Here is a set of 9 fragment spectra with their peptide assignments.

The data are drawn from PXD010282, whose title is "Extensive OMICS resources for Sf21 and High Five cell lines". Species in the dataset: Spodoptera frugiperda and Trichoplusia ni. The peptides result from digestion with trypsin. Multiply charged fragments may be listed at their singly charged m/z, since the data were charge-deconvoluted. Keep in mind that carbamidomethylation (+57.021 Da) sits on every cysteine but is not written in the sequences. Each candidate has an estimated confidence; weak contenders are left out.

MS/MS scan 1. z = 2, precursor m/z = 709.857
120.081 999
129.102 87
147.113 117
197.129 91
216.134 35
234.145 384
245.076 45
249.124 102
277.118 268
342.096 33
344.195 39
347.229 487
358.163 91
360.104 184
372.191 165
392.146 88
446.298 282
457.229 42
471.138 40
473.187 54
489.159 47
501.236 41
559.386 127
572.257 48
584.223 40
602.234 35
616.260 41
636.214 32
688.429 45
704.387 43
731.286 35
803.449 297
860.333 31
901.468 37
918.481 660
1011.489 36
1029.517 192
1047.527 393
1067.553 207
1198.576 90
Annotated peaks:
* 147.113 = y_1
* 234.145 = y_2
* 347.229 = y_3
* 446.298 = y_4
* 559.386 = y_5
* 688.429 = y_6
* 803.449 = y_7
* 918.481 = y_8
* 1047.527 = y_9
* 372.191 = b_3
* 501.236 = b_4
* 616.260 = b_5
* 731.286 = b_6
* 860.333 = b_7
* 129.102 = y_1-H2O
* 216.134 = y_2-H2O
* 901.468 = y_8-NH3
* 1029.517 = y_9-H2O
* 197.129 = a_2
* 344.195 = a_3
* 245.076 = int ED
* 249.124 = int FE-CO
* 277.118 = int FE
* 342.096 = int EDD-H2O
* 358.163 = int DEI
* 360.104 = int EDD
* 392.146 = int FED
* 457.229 = int DEIV
* 473.187 = int DDEI
* 120.081 = F immonium
Best hit: [-17.0265]-QLFEDDEIVLSK (0.99)
Theoretical neutral mass: 1417.6977 Da
Protein's organism: Trichoplusia ni

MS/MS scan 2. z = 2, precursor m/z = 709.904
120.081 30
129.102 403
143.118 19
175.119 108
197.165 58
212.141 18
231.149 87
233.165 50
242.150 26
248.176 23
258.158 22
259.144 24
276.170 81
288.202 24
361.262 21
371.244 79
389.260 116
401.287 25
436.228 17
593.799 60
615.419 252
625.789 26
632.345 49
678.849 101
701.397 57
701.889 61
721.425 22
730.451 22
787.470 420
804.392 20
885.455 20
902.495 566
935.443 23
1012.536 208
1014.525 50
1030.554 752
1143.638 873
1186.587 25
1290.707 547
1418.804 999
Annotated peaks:
* 175.119 = y_1
* 288.202 = y_2
* 401.287 = y_3
* 615.419 = y_5
* 730.451 = y_6
* 787.470 = y_7
* 902.495 = y_8
* 1030.554 = y_9
* 1143.638 = y_10
* 1290.707 = y_11
* 276.170 = b_2
* 389.260 = b_3
* 632.345 = b_5
* 804.392 = b_7
* 1012.536 = y_9-H2O
* 258.158 = b_2-H2O
* 259.144 = b_2-NH3
* 371.244 = b_3-H2O
* 248.176 = a_2
* 361.262 = a_3
* 701.397 = p-NH3++
* 1418.804 = p
* 242.150 = int IQ
* 120.081 = F immonium
Best hit: KFIQDGDTIILR (0.99)
Theoretical neutral mass: 1417.7929 Da
Protein's organism: Trichoplusia ni

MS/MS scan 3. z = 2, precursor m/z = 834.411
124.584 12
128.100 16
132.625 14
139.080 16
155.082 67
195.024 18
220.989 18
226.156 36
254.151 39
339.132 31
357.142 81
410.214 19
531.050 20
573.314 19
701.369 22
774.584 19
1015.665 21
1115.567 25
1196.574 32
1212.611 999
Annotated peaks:
* 701.369 = y_5
* 1115.567 = y_10
* 1212.611 = y_11
* 357.142 = b_4
* 339.132 = b_4-H2O
* 155.082 = int PG
* 254.151 = int PGV
Best hit: DSPGVPASANAHELFR (0.90)
Theoretical neutral mass: 1666.8063 Da

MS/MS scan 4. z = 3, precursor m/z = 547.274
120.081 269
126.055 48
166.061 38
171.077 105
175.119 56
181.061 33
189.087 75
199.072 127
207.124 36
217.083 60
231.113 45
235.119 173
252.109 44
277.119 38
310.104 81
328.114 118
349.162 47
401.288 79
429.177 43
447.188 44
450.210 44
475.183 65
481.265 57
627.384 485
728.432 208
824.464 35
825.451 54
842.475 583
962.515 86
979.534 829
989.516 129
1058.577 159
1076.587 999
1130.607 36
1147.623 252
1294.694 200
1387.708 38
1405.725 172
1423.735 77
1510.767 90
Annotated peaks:
* 175.119 = y_1
* 401.288 = y_3
* 627.384 = y_5
* 728.432 = y_6
* 842.475 = y_7
* 979.534 = y_8
* 1076.587 = y_9
* 1147.623 = y_10
* 1294.694 = y_11
* 1423.735 = y_12
* 1510.767 = y_13
* 217.083 = b_2
* 824.464 = y_7-H2O
* 825.451 = y_7-NH3
* 962.515 = y_8-NH3
* 481.265 = y_8-H2O++
* 1058.577 = y_9-H2O
* 1130.607 = y_10-NH3
* 1405.725 = y_12-H2O
* 199.072 = b_2-H2O
* 328.114 = b_3-H2O
* 475.183 = b_4-H2O
* 189.087 = a_2
* 207.124 = int PH-CO
* 235.119 = int PH
* 252.109 = int HN
* 277.119 = int EF
* 349.162 = int PHN
* 450.210 = int PHNT
* 120.081 = F immonium
Best hit: ESEFAPHNTPEILR (0.99)
Theoretical neutral mass: 1638.8002 Da
Protein's organism: Trichoplusia ni

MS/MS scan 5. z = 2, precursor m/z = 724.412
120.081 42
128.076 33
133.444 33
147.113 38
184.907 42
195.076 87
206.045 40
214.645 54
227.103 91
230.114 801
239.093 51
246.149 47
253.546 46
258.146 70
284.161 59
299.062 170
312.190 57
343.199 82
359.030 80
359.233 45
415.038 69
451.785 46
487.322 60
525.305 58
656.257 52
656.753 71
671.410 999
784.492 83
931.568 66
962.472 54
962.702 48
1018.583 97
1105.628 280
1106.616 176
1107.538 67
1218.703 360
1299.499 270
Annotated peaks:
* 147.113 = y_1
* 487.322 = y_4
* 671.410 = y_6
* 784.492 = y_7
* 931.568 = y_8
* 1018.583 = y_9
* 1105.628 = y_10
* 1218.703 = y_11
* 230.114 = b_2
* 343.199 = b_3
* 258.146 = y_2-NH3
* 284.161 = int PSV
* 525.305 = int PSVLQ
* 120.081 = F immonium
Best hit: TQLSSFIPSVLQK (0.99)
Theoretical neutral mass: 1446.8082 Da

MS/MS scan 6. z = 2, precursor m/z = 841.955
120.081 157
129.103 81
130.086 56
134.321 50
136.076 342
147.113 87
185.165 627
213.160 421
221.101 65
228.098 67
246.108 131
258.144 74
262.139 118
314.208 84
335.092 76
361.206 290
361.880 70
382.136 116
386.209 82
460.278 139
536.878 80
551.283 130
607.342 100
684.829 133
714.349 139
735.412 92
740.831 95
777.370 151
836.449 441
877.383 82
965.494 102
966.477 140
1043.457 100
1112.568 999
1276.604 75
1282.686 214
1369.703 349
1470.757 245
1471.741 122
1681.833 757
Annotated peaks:
* 147.113 = y_1
* 262.139 = y_2
* 361.206 = y_3
* 460.278 = y_4
* 607.342 = y_5
* 735.412 = y_6
* 836.449 = y_7
* 965.494 = y_8
* 1112.568 = y_9
* 1282.686 = y_11
* 1369.703 = y_12
* 1470.757 = y_13
* 213.160 = b_2
* 314.208 = b_3
* 129.103 = y_1-H2O
* 130.086 = y_1-NH3
* 185.165 = a_2
* 228.098 = int TSG-H2O
* 246.108 = int TSG
* 258.144 = int SGI
* 120.081 = F immonium
Best hit: VLTSGIFETQFVVDK (0.99)
Theoretical neutral mass: 1681.8927 Da

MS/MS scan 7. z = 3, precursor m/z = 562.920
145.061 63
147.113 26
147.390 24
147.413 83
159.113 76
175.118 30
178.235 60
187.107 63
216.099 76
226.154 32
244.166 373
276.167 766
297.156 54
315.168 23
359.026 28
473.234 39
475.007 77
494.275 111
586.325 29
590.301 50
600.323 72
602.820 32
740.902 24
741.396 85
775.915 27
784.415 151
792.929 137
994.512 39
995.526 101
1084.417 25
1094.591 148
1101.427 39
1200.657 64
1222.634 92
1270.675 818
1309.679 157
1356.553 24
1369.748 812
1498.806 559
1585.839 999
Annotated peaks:
* 147.113 = y_1
* 244.166 = y_2
* 473.234 = y_4
* 586.325 = y_5
* 145.061 = b_2
* 1101.427 = b_10
* 226.154 = y_2-H2O
* 1084.417 = b_10-NH3
Best hit: SGNNSHFENNINDPK (0.90)
Theoretical neutral mass: 1685.7394 Da
Protein's organism: Trichoplusia ni

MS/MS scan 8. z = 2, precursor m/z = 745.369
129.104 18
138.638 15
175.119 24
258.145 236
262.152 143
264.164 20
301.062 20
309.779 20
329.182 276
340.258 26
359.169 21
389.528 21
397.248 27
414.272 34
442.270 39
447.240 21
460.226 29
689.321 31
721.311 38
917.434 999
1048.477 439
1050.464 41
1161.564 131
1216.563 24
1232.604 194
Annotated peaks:
* 175.119 = y_1
* 262.152 = y_2
* 721.311 = y_6
* 917.434 = y_8
* 1048.477 = y_9
* 1161.564 = y_10
* 1232.604 = y_11
* 258.145 = b_3
* 329.182 = b_4
* 442.270 = b_5
* 359.169 = y_3-H2O
* 414.272 = a_5
Best hit: TGVAIMPVTNEDSR (0.99)
Theoretical neutral mass: 1488.7242 Da
Protein's organism: Trichoplusia ni

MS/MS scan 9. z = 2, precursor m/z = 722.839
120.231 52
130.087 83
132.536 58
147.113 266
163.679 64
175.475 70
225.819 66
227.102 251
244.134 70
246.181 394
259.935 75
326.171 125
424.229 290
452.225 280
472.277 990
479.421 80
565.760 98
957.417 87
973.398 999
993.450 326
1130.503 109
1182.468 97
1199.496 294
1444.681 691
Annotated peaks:
* 147.113 = y_1
* 246.181 = y_2
* 472.277 = y_4
* 993.450 = y_8
* 1130.503 = y_9
* 565.760 = y_9++
* 452.225 = b_5
* 973.398 = b_9
* 1199.496 = b_11
* 130.087 = y_1-NH3
* 1182.468 = b_11-NH3
* 424.229 = a_5
* 227.102 = int PE
* 326.171 = int PEV
Best hit: AATAHYENDPEVK (0.90)
Theoretical neutral mass: 1443.6630 Da
Protein's organism: Trichoplusia ni